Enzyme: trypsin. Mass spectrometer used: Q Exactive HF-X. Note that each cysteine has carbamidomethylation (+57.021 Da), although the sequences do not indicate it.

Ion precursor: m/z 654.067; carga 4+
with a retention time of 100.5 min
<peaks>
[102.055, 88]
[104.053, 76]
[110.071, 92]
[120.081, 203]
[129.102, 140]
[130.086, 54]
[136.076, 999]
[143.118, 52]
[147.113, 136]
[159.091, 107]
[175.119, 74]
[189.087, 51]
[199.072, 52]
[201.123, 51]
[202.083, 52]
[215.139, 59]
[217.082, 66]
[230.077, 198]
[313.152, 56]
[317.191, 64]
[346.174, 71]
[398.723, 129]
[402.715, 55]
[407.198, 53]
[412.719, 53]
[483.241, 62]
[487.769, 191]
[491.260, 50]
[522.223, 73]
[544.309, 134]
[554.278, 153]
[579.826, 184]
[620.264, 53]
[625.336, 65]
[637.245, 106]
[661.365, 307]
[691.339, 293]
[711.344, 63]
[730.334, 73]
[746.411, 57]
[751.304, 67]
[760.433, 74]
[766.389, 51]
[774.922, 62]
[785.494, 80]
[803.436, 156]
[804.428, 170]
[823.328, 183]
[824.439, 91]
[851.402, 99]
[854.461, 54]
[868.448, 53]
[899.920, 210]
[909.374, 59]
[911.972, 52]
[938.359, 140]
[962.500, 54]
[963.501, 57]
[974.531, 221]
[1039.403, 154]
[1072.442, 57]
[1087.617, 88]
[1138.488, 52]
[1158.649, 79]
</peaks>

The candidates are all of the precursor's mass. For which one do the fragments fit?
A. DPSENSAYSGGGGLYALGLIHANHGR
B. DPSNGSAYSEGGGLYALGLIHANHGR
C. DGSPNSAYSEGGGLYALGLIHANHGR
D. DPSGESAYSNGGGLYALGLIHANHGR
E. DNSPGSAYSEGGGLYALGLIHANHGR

Choose E, DNSPGSAYSEGGGLYALGLIHANHGR. Matched b and y ions: 17 for A, 17 for B, 17 for C, 17 for D and 19 for E.

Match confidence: 99%
Annotated peaks: 136.076 -> imm(Y), 661.365 -> y12++, 691.339 -> y6, 974.531 -> y9, 230.077 -> b2, 487.769 -> y9++, 579.826 -> y11++, 804.428 -> y7, 803.436 -> y16++, 554.278 -> y5, 544.309 -> y10++, 110.071 -> imm(H), 102.055 -> imm(E), 1087.617 -> y10, 1158.649 -> y11, 175.119 -> y1, 346.174 -> y6++, 217.082 -> int(SE), 483.241 -> y4, 774.922 -> y15++, 746.411 -> y14++, 313.152 -> int(PGSA), 402.715 -> y7++, 202.083 -> a2, 199.072 -> int(SE-H2O), 766.389 -> y23+++, 189.087 -> int(SE-CO)